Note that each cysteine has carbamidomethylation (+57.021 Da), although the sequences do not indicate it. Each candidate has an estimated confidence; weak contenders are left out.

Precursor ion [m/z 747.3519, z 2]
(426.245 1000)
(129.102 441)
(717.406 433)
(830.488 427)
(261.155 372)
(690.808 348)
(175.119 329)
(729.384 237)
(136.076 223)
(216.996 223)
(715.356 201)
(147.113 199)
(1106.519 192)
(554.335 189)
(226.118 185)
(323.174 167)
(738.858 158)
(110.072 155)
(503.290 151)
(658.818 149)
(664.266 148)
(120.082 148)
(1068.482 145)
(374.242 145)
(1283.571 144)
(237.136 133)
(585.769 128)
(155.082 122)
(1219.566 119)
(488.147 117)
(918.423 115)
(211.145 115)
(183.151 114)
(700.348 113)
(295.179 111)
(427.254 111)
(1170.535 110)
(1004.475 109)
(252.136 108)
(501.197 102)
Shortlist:
- LPSQSEM(ox)MAEINK - low, 60%
- LPSQSEMM(ox)AEINK - very low, 35%
Protein match: Flavin-containing monooxygenase 5 (Fmo5, P97872)
Ions assigned for the first candidate: y1-H2O (129.102); y1 (147.113); a2 (183.151); b2 (211.145); y2 (261.155); y3 (374.242); b4 (426.245); y4 (503.290); y12-CH4SO²⁺ (658.818); y12²⁺ (690.808); precursor-CH4SO²⁺ (715.356); precursor-NH3²⁺ (738.858); y9-CH4SO (1004.475); y9 (1068.482); y11-CH4SO (1219.566); y11 (1283.571)

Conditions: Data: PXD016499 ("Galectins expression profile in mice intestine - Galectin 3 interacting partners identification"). Species sampled: Mus musculus. Recorded for this sample: strain: C57BL/6; material: jejunum enterocytes. The enzyme used for digestion was trypsin. Fragmentation technique: HCD.